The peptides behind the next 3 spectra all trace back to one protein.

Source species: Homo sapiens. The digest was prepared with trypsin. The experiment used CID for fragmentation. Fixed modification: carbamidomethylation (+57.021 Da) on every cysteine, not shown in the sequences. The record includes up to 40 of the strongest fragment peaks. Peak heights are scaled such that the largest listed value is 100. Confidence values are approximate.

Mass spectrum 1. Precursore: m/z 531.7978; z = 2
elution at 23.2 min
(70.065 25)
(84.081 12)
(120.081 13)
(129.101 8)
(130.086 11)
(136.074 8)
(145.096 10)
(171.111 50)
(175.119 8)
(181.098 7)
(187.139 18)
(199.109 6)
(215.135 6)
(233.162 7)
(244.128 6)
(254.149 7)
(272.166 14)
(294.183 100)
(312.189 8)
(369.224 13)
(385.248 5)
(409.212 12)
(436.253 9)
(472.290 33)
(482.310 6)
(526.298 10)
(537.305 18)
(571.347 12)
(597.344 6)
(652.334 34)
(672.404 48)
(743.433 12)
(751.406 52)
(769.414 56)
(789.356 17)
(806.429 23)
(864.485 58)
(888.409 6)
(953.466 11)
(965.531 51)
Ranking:
  PTLVDKDFK, 99%
What each peak is:
294.183 → y2
409.212 → y3
537.305 → y4
652.334 → y5
751.406 → y6
864.485 → y7
965.531 → y8
199.109 → b2
312.189 → b3
526.298 → b5
769.414 → b7
129.101 → y1-18
130.086 → y1-17
181.098 → b2-18
171.111 → a2
70.065 → immonium P
84.081 → immonium K-17
120.081 → immonium F

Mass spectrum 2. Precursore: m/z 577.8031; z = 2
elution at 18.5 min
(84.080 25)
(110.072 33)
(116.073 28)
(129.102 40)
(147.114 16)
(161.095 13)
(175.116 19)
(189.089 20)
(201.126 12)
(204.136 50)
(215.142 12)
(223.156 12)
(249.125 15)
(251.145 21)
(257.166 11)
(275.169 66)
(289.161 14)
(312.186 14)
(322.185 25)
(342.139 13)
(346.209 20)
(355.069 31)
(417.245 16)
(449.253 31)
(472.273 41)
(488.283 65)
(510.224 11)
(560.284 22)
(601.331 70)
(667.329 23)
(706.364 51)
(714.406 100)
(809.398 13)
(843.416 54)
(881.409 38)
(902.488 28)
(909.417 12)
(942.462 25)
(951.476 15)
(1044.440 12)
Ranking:
  TPLHW[Dioxidation]AAAAGK, 90%
What each peak is:
147.114 → y1
204.136 → y2
275.169 → y3
346.209 → y4
417.245 → y5
488.283 → y6
706.364 → y7
843.416 → y8
449.253 → b4
667.329 → b5
809.398 → b7
951.476 → b9
129.102 → y1-18
84.080 → immonium K-17
110.072 → immonium H

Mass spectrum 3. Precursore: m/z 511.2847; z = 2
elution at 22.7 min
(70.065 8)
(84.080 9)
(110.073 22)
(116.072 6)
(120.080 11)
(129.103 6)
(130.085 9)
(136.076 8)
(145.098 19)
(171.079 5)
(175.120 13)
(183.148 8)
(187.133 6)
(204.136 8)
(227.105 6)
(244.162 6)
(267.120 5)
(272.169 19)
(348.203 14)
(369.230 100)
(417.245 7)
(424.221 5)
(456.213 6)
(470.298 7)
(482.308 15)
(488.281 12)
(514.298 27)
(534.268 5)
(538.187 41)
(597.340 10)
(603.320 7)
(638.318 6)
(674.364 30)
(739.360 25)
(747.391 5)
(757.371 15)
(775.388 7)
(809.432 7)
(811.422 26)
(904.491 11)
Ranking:
  PLHWAAAAGK, 99%
What each peak is:
204.136 → y2
417.245 → y5
488.281 → y6
674.364 → y7
811.422 → y8
348.203 → b3
747.391 → b7
129.103 → y1-18
130.085 → y1-17
183.148 → a2
70.065 → immonium P
84.080 → immonium K-17
110.073 → immonium H

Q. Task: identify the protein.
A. Ankyrin repeat domain-containing protein 55 (ANKRD55, Q3KP44).

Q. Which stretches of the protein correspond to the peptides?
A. PTLVDKDFK (188-196), TPLHWAAAAGK (267-277), PLHWAAAAGK (268-277).

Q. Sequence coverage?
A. Covered residues: 20/614 (3%).